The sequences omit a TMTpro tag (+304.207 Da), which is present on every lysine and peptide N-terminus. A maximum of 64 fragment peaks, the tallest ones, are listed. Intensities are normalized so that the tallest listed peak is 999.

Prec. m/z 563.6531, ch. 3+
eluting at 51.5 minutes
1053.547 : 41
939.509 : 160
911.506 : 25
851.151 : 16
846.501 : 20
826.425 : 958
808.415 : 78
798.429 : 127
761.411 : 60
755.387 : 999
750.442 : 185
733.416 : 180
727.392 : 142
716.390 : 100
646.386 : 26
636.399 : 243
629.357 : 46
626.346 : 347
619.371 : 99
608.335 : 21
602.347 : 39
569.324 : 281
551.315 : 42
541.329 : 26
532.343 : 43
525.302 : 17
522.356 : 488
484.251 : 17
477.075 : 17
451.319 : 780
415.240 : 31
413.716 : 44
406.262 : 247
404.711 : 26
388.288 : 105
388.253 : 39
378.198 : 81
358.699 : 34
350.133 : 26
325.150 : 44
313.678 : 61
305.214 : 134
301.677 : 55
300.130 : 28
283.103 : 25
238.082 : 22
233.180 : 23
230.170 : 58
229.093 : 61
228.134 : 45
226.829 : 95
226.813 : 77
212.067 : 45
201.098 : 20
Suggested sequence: TYGEALNNAK, 0.99
PTMs: only the fixed ones
Precursor error: -0.9 ppm
Protein match: Putative inactivated Zn-dependent peptidase, PMBA ortholog (pmbA, Q6MPA0)
Taxon: Bdellovibrio bacteriovorus
Measured neutral mass: 1687.937 Da
Stretches of unproven order: none
Fragment matches: internal-NN-CO 201.10, internal-LN 228.13, internal-NN 229.09, internal-NNA 300.13, intact tag 305.21, internal-YGE 350.13, b1 406.26, y1 451.32, y2 522.36, a2 541.33, b2-H2O 551.32, b2 569.32, b3-H2O 608.34, y3-NH3 619.37, b3 626.35, y3 636.40, a4 727.39, y4-NH3 733.42, y4 750.44, b4 755.39, a5 798.43, b5-H2O 808.42, b5 826.43, y5-NH3 846.50, b6 939.51, b7 1053.55

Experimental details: organism=Bdellovibrio bacteriovorus HD100. Enzyme: trypsin. Measured on Orbitrap Fusion Lumos.